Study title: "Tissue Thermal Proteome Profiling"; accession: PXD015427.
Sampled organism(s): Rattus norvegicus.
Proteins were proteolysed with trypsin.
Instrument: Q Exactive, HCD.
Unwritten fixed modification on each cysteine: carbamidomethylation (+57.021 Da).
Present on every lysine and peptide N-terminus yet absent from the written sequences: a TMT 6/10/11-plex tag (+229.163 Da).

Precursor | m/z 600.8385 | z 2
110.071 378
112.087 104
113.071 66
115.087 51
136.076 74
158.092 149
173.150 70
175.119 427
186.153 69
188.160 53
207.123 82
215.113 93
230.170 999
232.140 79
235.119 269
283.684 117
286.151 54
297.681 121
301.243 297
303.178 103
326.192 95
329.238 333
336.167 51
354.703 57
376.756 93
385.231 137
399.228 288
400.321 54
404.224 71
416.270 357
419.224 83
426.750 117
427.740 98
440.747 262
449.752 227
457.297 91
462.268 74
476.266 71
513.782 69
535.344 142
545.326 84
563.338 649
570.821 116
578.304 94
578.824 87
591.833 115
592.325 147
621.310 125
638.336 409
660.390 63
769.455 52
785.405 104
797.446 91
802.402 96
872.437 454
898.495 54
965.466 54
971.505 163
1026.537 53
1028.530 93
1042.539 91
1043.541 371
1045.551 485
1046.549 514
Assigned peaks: 230.170 = whole tag | 563.338 = b3 | 872.437 = y8 | 175.119 = y1 | 638.336 = y6 | 110.071 = imm(H) | 416.270 = b2 | 329.238 = b1 | 301.243 = a1 | 399.228 = b5^2 | 235.119 = int. PH | 440.747 = b6-H2O^2 | 449.752 = b6^2 | 158.092 = y1-NH3 | 592.325 = parent-NH3^2 | 535.344 = a3 | 621.310 = y6-NH3 | 591.833 = parent-H2O^2 | 785.405 = y7 | 112.087 = imm(R-NH3) | 303.178 = y3 | 215.113 = y2-NH3 | 797.446 = b5 | 545.326 = b3-H2O | 207.123 = int. PH-CO | 232.140 = y2 | 404.224 = y4 | 476.266 = b7-H2O^2 | 513.782 = b8^2 | 660.390 = b4 | 286.151 = y3-NH3 | 898.495 = b6 | 769.455 = a5 | 336.167 = int. PHT
Peptide matches:
1. VSFPHTAGR: 0.99
Molecular formula: C51[13C]4H86N15[15N]O14
Monoisotopic mass: 1199.6614 Da
Precursor error: +0.9 ppm
Observed mass: 1199.662 Da